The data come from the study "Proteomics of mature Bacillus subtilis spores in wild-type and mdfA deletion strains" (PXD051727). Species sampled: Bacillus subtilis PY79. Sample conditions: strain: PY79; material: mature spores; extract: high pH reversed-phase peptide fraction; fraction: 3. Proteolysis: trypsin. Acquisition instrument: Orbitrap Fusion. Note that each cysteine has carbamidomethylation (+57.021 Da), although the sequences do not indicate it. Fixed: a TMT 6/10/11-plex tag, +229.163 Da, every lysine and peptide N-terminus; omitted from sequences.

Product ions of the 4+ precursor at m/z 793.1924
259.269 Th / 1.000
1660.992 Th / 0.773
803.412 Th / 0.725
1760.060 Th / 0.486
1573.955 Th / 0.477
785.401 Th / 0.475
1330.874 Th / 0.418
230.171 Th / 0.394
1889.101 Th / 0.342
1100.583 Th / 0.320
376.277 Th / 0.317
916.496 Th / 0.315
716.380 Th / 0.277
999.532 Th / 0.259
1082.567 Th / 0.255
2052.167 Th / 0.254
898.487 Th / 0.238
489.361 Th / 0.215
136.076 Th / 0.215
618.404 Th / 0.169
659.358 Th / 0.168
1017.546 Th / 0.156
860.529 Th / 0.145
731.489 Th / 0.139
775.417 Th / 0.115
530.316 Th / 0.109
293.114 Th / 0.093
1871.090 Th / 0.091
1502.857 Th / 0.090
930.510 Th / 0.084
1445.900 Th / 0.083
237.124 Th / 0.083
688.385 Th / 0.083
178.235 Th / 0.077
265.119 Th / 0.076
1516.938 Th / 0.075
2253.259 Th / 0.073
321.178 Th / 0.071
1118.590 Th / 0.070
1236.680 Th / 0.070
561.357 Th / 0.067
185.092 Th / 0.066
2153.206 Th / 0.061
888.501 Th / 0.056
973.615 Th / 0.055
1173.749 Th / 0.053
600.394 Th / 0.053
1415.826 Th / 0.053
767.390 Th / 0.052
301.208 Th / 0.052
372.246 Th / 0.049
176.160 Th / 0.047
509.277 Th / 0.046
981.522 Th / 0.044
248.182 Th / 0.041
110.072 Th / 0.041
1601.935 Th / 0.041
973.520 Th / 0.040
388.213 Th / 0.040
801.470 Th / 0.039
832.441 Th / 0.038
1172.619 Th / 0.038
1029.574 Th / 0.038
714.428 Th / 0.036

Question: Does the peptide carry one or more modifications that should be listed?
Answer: No, nothing to report.

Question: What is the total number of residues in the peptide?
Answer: 24 residues long.

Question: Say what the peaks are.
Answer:
136.076  Imm-Y
230.171  cleaved tag
237.124  int TY-CO
265.119  int TY
293.114  int YE
301.208  b1
372.246  b2
376.277  y1
489.361  y2
530.316  b4
600.394  y3-H2O
618.404  y3
659.358  b5
688.385  a6
716.380  b6
731.489  y4
775.417  a7
785.401  b7-H2O
803.412  b7
860.529  y5
888.501  a8
898.487  b8-H2O
916.496  b8
973.615  y6
999.532  b9-H2O
1017.546  b9
1100.583  b10-H2O
1118.590  b10
1330.874  y7
1445.900  y8
1516.938  y9
1573.955  y10
1660.992  y11
1760.060  y12
1871.090  y13-H2O
1889.101  y13
2052.167  y14
2153.206  y15

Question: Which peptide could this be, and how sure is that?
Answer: AAGTEGSLTTYEVSGADKIELELK
Confidence: very high, 99%